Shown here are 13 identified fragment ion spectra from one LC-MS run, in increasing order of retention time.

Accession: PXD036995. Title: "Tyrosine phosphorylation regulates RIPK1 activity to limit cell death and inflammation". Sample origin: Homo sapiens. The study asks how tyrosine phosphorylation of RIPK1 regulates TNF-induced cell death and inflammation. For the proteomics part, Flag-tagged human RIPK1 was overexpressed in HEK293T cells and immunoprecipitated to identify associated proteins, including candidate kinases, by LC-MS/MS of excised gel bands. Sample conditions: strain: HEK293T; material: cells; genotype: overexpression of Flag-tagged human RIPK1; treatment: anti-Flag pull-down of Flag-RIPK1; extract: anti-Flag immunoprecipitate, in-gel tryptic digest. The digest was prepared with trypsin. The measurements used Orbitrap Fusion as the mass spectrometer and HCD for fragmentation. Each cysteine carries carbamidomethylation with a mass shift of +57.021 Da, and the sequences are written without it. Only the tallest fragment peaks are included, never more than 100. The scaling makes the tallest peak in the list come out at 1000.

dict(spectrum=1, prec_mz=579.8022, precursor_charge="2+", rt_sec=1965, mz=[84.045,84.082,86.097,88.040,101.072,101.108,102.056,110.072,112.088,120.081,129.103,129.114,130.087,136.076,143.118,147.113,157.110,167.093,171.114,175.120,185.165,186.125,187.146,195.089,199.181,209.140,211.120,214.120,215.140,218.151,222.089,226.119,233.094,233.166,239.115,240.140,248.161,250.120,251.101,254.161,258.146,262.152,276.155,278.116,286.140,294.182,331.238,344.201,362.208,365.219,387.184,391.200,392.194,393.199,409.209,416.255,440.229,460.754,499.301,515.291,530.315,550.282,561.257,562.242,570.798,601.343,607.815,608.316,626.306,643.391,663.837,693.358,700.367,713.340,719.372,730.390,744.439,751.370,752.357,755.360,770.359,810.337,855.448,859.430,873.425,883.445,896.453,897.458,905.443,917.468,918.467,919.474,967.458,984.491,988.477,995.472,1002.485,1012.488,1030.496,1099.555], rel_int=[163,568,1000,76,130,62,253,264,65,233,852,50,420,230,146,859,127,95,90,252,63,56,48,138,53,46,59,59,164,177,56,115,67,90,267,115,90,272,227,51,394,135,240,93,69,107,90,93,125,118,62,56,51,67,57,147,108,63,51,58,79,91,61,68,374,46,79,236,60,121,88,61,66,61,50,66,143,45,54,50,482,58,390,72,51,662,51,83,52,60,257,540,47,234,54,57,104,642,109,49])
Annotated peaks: 147.113 is y1 +K; 276.155 is y2 +E; 719.372 is y6; 905.443 is y8 +GE; 1002.485 is y9 +P; 254.161 is b2 +RP; 440.229 is b4 +GE; 626.306 is b5 +W; 713.340 is b6 +S; 770.359 is b7 +G; 883.445 is b8 +L; 1012.488 is b9 +E; 129.103 is y1-H2O; 130.087 is y1-NH3; 258.146 is y2-H2O; 984.491 is y9-H2O; 752.357 is b7-H2O; 995.472 is b9-NH3; 129.114 is a1; 855.448 is a8; 570.798 is precursor-H2O(2+); 84.045 is imm E-H2O; 84.082 is imm K-NH3; 86.097 is imm L/I; 101.108 is imm K; 102.056 is imm E; 112.088 is imm R-NH3
Top candidate: RPGEWSGLEK
Match probability: 0.99
Mods: none
Observed mass: 1157.590 Da

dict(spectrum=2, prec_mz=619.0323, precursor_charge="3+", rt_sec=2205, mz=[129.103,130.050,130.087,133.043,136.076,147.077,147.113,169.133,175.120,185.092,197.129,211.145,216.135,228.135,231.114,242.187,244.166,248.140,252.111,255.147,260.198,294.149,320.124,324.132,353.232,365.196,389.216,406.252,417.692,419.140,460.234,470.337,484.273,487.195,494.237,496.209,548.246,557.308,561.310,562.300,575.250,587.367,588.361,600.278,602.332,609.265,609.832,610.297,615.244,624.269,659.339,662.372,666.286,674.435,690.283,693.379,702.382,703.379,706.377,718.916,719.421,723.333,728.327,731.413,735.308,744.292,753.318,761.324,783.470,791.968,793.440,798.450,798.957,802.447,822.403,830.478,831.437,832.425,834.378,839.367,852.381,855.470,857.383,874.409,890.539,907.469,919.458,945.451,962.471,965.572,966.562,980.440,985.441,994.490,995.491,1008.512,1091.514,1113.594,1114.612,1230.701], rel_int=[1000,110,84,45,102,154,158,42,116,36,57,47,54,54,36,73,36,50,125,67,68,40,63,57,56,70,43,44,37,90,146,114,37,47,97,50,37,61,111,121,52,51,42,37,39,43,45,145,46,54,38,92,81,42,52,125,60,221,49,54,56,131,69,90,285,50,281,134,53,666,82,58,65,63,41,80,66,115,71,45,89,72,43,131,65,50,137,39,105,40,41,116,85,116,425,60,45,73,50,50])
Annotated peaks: 147.113 is y1 +K; 260.198 is y2 +I; 470.337 is y4 +PL; 674.435 is y6 +GF; 406.252 is y7(2+) +H; 965.572 is y9 +PG; 1230.701 is y12 +PPA; 791.968 is y15(2+) +PVR; 693.379 is b14(2+); 798.450 is b16(2+) +PL; 129.103 is y1-H2O; 130.087 is y1-NH3; 242.187 is y2-H2O; 890.539 is y17-H2O(2+); 255.147 is b3-H2O; 798.957 is b16(2+) 13C
Top candidate: GSKPVRPPAPGHGFPLIK
Match probability: 0.90
Mods: none
Observed mass: 1854.075 Da
Further peaks fit a co-eluting peptide: FGDPVVQSDM[+15.9949]K (2+), giving 294.149 is y2; 320.124 is b3; 496.209 is y4; 624.269 is y5; 723.333 is y6; 822.403 is y7; 919.458 is y8; 1091.514 is y10

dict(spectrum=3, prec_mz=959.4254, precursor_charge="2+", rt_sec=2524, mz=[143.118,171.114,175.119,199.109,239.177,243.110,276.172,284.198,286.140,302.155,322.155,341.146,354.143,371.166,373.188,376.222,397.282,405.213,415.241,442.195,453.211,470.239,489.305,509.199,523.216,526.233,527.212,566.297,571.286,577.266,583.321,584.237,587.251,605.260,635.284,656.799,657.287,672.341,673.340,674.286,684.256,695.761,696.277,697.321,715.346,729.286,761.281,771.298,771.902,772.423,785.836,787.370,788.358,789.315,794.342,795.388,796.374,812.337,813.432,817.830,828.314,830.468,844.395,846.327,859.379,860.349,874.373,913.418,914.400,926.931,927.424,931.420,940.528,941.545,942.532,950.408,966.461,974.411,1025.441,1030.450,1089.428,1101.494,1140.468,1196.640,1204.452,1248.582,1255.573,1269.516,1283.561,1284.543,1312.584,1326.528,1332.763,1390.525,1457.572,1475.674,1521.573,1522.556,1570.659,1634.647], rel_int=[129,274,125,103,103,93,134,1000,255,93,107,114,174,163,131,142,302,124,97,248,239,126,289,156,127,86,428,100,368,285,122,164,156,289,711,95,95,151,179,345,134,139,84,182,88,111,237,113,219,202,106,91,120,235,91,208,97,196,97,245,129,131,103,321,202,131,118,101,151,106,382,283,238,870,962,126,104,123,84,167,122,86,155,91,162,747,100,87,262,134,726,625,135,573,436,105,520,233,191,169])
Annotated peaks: 175.119 is y1 +R; 322.155 is y2 +M[+15.9949]; 635.284 is y5 +PSE; 859.379 is y7 +SH; 974.411 is y8 +D; 1089.428 is y9 +D; 1204.452 is y10 +D; 1390.525 is y12 +GE; 695.761 is y12(2+); 1521.573 is y13 +M; 761.281 is y13(2+); 1634.647 is y14 +I; 817.830 is y14(2+); 874.373 is y15(2+) +I; 171.114 is b2 +GI; 284.198 is b3 +I; 397.282 is b4 +I; 1283.561 is b12; 571.286 is y5-CH4SO; 1326.528 is y12-CH4SO; 1457.572 is y13-CH4SO; 729.286 is y13-CH4SO(2+); 143.118 is a2; 1255.573 is a12; 927.424 is precursor-CH4SO(2+); 950.408 is precursor-H2O(2+); 302.155 is int IMG; 415.241 is int IIMG
Top candidate: GIIIMGEDDDSHPSEM[+15.9949]R
Match probability: 0.99
Mods: oxidation on M16
Observed mass: 1916.836 Da
Further peaks fit a co-eluting peptide: TPENYPNAGLTM[+15.9949]NYCR (2+), giving 199.109 is b2; 442.195 is b4; 605.260 is b5; 1030.450 is y8; 1312.584 is y11

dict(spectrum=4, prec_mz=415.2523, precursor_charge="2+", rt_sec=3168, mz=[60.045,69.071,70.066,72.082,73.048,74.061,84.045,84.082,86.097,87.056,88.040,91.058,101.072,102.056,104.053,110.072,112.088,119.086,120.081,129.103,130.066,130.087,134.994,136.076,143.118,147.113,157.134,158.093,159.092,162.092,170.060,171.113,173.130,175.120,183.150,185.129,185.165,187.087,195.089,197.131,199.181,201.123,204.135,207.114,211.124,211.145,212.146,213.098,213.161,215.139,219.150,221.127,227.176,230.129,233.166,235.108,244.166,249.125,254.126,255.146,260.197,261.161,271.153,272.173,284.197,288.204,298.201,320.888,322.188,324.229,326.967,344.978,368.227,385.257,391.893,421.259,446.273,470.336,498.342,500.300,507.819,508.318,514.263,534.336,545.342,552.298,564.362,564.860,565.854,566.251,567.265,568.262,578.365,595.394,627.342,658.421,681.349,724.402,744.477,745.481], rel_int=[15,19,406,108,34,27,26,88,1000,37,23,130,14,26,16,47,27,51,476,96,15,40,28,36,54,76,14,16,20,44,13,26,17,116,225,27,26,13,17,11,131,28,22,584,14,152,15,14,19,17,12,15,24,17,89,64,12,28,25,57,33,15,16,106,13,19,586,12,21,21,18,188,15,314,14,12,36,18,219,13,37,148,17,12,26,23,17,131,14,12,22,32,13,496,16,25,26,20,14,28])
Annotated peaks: 175.120 is y1 +R; 272.173 is y2 +P; 385.257 is y3 +I; 498.342 is y4 +I; 595.394 is y5 +P; 298.201 is y5(2+); 235.108 is b2 +SF; 158.093 is y1-NH3; 255.146 is y2-NH3; 368.227 is y3-NH3; 578.365 is y5-NH3; 60.045 is a1; 207.114 is a2; 183.150 is int PI-CO; 199.181 is int II-CO; 211.145 is int PI; 227.176 is int II; 324.229 is int PII; 70.066 is imm P; 86.097 is imm L/I; 112.088 is imm R-NH3; 120.081 is imm F
Top candidate: SFPIIPR
Match probability: 0.99
Mods: none
Observed mass: 828.490 Da

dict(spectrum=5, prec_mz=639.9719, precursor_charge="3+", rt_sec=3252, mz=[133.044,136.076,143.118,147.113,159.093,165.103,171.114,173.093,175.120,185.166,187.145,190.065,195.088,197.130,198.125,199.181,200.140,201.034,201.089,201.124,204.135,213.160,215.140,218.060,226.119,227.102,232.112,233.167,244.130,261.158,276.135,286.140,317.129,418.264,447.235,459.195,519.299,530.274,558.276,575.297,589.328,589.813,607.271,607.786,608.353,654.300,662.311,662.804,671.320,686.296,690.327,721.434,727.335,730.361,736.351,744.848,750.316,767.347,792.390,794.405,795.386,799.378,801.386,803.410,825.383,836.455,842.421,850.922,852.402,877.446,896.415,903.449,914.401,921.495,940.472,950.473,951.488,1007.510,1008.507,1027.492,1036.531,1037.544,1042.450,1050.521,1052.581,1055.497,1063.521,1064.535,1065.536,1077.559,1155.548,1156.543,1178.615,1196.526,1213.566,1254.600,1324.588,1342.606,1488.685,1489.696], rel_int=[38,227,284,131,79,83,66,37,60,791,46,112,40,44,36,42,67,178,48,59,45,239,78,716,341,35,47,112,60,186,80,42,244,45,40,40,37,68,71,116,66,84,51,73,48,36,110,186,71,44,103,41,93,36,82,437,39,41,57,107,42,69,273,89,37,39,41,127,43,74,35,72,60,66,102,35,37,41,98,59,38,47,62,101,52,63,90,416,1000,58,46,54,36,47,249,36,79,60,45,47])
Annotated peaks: 147.113 is y1 +K; 261.158 is y2 +N; 447.235 is y3 +W; 575.297 is y4 +Q; 690.327 is y5 +D; 803.410 is y6 +I; 940.472 is y7 +H; 1055.497 is y8 +D; 1156.543 is y9 +T; 1213.566 is y10 +G; 671.320 is y11(2+) +Q; 1488.685 is y12 +F; 744.848 is y12(2+); 801.386 is y13(2+) +I; 850.922 is y14(2+) +V; 218.060 is b2 +GC; 317.129 is b3 +V; 244.130 is y2-NH3; 558.276 is y4-NH3; 1196.526 is y10-NH3; 1324.588 is y11-NH3; 662.311 is y11-H2O(2+); 662.804 is y11-NH3(2+); 792.390 is y13-H2O(2+); 842.421 is y14-NH3(2+); 727.335 is b13-H2O(2+); 190.065 is a2; 133.044 is imm C(cam); 159.093 is imm W; 1489.696 is y12 13C
Top candidate: GCVIFQGTDHIDQWNK
Match probability: 0.99
Mods: only the fixed ones
Observed mass: 1916.894 Da

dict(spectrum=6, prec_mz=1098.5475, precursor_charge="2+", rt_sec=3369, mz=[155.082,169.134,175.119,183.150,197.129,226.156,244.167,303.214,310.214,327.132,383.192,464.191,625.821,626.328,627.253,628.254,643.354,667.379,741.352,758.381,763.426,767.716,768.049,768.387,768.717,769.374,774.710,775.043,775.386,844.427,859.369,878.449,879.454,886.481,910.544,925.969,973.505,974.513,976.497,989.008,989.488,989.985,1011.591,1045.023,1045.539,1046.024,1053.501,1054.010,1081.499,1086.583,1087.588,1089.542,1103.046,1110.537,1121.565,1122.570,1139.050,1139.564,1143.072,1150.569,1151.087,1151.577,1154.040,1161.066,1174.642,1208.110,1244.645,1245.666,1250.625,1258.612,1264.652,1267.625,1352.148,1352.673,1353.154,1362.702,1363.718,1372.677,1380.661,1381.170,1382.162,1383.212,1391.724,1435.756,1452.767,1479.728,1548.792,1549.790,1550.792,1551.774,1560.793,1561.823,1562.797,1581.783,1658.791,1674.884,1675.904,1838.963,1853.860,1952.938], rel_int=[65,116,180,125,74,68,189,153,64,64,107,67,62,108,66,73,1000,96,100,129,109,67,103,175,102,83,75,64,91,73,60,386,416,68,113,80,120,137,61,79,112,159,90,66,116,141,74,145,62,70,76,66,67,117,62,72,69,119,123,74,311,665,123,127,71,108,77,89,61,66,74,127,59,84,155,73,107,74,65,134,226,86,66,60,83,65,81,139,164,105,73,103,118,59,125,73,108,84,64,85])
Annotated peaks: 244.167 is y2 +PK; 910.544 is y8; 1011.591 is y9 +T; 1174.642 is y10 +Y; 1452.767 is y12 +DY; 1581.783 is y13 +E; 859.369 is b8; 1853.860 is b16; 1952.938 is b17 +V; 226.156 is y2-H2O; 1089.542 is precursor-H2O(2+)
Top candidate: LGLDSEEDYYTPQKVDVPK
Match probability: 0.90
Mods: none
Observed mass: 2195.080 Da

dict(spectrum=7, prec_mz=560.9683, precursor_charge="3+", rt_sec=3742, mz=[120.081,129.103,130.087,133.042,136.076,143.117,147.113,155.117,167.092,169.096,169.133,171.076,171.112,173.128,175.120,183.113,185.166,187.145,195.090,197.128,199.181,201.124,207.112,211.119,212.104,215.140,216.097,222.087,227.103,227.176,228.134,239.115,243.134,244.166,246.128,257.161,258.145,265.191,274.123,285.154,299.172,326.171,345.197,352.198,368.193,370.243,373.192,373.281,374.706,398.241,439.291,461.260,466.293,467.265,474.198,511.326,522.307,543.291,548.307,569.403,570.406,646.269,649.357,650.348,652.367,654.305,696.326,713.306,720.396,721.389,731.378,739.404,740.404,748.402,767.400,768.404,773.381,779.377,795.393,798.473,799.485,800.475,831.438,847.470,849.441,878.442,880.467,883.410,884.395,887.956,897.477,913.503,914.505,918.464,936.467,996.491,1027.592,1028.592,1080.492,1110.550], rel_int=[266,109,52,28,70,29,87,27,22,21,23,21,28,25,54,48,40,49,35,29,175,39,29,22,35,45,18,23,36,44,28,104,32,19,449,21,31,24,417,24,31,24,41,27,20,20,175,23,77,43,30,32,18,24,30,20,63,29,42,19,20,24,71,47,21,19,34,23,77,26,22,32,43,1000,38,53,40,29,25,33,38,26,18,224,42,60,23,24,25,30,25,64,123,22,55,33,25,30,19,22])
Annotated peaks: 147.113 is y1 +K; 548.307 is y5; 649.357 is y6 +T; 720.396 is y7 +A; 849.441 is y8 +E; 936.467 is y9 +S; 171.112 is b2 +LG; 228.134 is b3 +G; 299.172 is b4 +A; 398.241 is b5 +V; 511.326 is b6 +L; 129.103 is y1-H2O; 130.087 is y1-NH3; 257.161 is y2-H2O; 258.145 is y2-NH3; 918.464 is y9-H2O; 143.117 is a2; 370.243 is a5; 120.081 is imm F
Top candidate: LGGAVLSFSEATSSVQK
Match probability: 0.99
Mods: none
Observed mass: 1679.883 Da

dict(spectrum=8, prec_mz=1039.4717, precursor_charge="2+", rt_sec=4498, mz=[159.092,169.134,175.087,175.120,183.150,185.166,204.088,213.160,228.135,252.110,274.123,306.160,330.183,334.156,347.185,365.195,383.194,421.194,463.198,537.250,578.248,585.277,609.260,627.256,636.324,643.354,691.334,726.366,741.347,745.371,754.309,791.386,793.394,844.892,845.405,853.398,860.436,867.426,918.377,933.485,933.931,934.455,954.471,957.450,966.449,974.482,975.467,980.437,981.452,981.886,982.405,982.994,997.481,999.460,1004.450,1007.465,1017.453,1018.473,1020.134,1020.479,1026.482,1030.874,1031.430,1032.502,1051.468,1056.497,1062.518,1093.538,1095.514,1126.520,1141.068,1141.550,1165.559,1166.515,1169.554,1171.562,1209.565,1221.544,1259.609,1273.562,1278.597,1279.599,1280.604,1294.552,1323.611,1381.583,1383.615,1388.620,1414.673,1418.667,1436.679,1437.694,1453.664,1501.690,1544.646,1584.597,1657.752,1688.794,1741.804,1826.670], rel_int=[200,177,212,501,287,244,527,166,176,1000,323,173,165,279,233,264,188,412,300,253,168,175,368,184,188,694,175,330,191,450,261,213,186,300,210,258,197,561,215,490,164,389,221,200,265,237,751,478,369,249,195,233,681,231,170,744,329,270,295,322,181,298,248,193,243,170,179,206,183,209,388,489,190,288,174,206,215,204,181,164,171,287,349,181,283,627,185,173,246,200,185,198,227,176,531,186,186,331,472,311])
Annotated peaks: 175.120 is y1 +R; 980.437 is y8; 1051.468 is y9 +A; 1294.552 is y11 +QD; 1381.583 is y12 +S; 1544.646 is y13 +Y; 1657.752 is y14 +I; 274.123 is b2 +LC; 421.194 is b3 +F; 745.371 is y6-H2O; 159.092 is imm W
Top candidate: LCFIYSQDAGCSWSEVR
Match probability: 0.90
Mods: only the fixed ones
Observed mass: 2076.929 Da

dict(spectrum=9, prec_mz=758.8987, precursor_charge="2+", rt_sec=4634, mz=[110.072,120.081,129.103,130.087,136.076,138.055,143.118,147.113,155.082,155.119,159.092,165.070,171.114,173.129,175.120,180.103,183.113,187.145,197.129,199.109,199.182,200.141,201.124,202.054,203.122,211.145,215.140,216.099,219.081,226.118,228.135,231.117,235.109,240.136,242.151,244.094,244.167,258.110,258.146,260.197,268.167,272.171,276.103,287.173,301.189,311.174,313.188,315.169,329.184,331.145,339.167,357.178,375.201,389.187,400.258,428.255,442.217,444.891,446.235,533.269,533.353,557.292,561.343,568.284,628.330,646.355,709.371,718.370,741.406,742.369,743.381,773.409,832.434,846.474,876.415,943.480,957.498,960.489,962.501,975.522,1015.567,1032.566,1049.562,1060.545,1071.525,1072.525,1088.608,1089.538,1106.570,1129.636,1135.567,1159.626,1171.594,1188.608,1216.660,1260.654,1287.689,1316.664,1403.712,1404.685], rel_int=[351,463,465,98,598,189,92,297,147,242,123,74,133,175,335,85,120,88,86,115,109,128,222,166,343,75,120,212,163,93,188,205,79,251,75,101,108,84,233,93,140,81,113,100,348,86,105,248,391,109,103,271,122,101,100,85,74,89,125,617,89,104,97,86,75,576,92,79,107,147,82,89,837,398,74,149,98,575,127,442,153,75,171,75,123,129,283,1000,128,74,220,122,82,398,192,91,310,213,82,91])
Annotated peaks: 175.120 is y1 +R; 375.201 is y3 +AE; 446.235 is y4 +A; 533.269 is y5 +S; 646.355 is y6 +L; 832.434 is y7 +W; 960.489 is y8 +Q; 1089.538 is y9 +E; 1188.608 is y10 +V; 1316.664 is y12 +GA; 1403.712 is y13 +S; 201.124 is b2 +LS; 258.146 is b3 +G; 329.184 is b4 +A; 428.255 is b5 +V; 557.292 is b6 +E; 943.480 is y8-NH3; 1071.525 is y9-H2O; 1072.525 is y9-NH3; 1171.594 is y10-NH3; 183.113 is b2-H2O; 240.136 is b3-H2O; 311.174 is b4-H2O; 173.129 is a2; 301.189 is a4; 400.258 is a5; 216.099 is int SGA; 228.135 is int GAV; 315.169 is int SGAV; 339.167 is int VEQ-H2O; 357.178 is int VEQ; 159.092 is imm W
Top candidate: LSGAVEQWLSAAER
Match probability: 0.99
Mods: none
Observed mass: 1515.783 Da

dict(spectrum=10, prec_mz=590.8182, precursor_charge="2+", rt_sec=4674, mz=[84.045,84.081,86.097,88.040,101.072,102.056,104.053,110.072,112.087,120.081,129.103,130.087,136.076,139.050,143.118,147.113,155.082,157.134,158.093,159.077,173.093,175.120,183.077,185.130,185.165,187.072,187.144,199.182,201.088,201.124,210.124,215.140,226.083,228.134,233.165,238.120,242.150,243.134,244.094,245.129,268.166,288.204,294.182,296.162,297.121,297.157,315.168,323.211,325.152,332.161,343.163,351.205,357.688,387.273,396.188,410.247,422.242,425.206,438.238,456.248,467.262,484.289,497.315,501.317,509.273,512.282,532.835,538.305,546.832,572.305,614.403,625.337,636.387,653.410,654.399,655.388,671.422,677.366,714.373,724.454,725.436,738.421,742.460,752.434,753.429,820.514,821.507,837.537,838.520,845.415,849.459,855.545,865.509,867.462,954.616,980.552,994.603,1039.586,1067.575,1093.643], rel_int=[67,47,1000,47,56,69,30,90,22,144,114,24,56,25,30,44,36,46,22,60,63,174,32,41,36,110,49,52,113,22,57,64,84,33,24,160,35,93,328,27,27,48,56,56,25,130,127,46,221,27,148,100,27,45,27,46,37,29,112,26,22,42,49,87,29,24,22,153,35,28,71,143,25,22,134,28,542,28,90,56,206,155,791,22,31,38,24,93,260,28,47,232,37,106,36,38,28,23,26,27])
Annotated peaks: 147.113 is y1 +K; 294.182 is y2 +F; 538.305 is y4 +PF; 625.337 is y5 +S; 738.421 is y6 +I; 867.462 is y7 +E; 980.552 is y8 +L; 201.088 is b2 +EA; 129.103 is y1-H2O; 130.087 is y1-NH3; 849.459 is y7-H2O; 183.077 is b2-H2O; 296.162 is b3-H2O; 425.206 is b4-H2O; 102.056 is a1; 173.093 is a2; 332.161 is int SPF; 84.045 is imm E-H2O; 84.081 is imm K-NH3; 86.097 is imm L/I; 120.081 is imm F
Top candidate: EALEISPFFK
Match probability: 0.99
Mods: none
Observed mass: 1179.622 Da

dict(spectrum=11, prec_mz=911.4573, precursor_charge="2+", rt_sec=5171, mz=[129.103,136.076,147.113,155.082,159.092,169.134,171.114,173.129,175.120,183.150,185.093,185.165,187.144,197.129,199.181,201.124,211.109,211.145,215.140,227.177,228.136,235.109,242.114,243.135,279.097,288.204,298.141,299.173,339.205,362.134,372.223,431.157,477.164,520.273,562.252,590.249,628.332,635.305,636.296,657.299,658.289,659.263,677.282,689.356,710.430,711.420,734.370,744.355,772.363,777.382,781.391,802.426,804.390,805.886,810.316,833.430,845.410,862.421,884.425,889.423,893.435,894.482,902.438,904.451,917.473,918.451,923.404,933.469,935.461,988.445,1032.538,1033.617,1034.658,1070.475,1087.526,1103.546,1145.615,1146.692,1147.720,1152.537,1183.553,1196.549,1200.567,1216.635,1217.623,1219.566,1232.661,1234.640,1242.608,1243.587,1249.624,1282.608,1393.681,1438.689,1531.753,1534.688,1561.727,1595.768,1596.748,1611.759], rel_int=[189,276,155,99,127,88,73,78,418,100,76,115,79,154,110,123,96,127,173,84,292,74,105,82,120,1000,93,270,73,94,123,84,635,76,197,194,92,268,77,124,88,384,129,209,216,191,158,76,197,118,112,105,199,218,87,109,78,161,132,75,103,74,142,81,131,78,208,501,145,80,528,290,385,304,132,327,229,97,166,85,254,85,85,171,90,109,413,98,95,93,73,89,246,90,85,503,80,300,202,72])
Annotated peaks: 147.113 is y1 +K; 520.273 is y5; 635.305 is y6 +D; 734.370 is y7 +V; 862.421 is y8 +Q; 933.469 is y9 +A; 1032.538 is y10 +V; 1145.615 is y11 +I; 1232.661 is y12 +S; 362.134 is b3 +[-17.0265]-QSY; 477.164 is b4 +D; 590.249 is b5 +I; 677.282 is b6 +S; 889.423 is b8 +IV; 1531.753 is b14; 129.103 is y1-H2O; 845.410 is y8-NH3; 659.263 is b6-H2O; 772.363 is b7-H2O; 562.252 is a5; 902.438 is precursor-H2O(2+); 299.173 is int VAQ; 136.076 is imm Y
Top candidate: [-17.0265]-QSYDISIVAQVDQTGSK
Match probability: 0.99
Mods: cyclisation to pyroglutamate on the N-terminus
Observed mass: 1820.900 Da

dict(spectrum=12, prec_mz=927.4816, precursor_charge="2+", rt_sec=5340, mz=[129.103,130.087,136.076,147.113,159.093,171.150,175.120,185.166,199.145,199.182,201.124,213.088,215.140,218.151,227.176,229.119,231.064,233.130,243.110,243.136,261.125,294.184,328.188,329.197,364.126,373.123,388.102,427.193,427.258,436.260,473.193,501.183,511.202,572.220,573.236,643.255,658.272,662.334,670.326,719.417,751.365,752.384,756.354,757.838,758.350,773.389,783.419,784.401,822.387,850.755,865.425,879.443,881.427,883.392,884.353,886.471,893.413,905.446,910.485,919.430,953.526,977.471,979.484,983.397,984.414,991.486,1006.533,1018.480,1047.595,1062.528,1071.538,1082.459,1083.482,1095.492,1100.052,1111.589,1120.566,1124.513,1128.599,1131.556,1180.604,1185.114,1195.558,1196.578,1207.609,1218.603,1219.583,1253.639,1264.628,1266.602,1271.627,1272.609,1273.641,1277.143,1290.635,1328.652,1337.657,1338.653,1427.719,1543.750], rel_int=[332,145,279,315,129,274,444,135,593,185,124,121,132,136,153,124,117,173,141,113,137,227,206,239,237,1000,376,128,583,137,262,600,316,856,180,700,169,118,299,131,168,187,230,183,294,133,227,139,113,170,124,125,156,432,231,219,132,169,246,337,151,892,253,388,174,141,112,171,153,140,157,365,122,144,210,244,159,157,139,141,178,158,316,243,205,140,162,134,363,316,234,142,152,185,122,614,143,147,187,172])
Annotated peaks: 147.113 is y1 +K; 218.151 is y2 +A; 436.260 is y4 +FA; 670.326 is y6 +SM[+15.9949]; 783.419 is y7 +L; 953.526 is y9 +GI; 1111.589 is y11 +GT; 1271.627 is y12 +C; 1328.652 is y13 +G; 1427.719 is y14 +V; 199.145 is b2 +VV; 427.258 is b4 +LD; 1071.538 is b11; 129.103 is y1-H2O; 130.087 is y1-NH3; 201.124 is y2-NH3; 719.417 is y7-CH4SO; 1047.595 is y11-CH4SO; 1253.639 is b13-H2O; 171.150 is a2
Top candidate: VVLDVGCGTGILSM[+15.9949]FAAK
Match probability: 0.99
Mods: oxidation on M14
Observed mass: 1852.949 Da

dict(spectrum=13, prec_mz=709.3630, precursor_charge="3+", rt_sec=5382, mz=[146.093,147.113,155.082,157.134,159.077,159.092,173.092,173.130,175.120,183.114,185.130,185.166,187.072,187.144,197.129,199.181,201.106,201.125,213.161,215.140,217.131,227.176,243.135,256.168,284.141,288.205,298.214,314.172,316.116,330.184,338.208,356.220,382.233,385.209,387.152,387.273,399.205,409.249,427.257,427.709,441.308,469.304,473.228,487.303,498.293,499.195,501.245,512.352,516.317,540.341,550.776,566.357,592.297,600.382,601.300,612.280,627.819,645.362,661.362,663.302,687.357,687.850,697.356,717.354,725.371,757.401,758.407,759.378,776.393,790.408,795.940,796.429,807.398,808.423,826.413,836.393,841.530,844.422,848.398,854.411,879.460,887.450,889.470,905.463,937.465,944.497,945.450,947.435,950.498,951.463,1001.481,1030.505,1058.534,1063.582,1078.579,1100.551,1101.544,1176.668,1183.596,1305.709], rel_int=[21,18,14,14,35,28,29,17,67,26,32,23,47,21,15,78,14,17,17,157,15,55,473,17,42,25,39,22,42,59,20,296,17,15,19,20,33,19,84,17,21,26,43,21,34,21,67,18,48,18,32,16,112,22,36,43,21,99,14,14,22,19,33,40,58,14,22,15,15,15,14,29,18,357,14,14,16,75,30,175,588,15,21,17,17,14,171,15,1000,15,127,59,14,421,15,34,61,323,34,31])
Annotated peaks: 175.120 is y1 +R; 717.354 is y6; 848.398 is y7 +M; 945.450 is y8 +P; 473.228 is y8(2+); 1058.534 is y9 +L; 213.161 is b2 +VI; 905.463 is b8; 887.450 is b8-H2O; 185.166 is a2
Top candidate: VISLEYEAYLPMAENEVR
Match probability: 0.90
Mods: none
Observed mass: 2125.067 Da
Further peaks fit a co-eluting peptide: LELLAAYEEVIR (2+), giving 243.135 is b2; 288.205 is y2; 356.220 is b3; 387.273 is y3; 469.304 is b4; 516.317 is y4; 540.341 is b5; 645.362 is y5; 808.423 is y6; 879.460 is y7; 950.498 is y8; 1063.582 is y9; 1176.668 is y10; 1305.709 is y11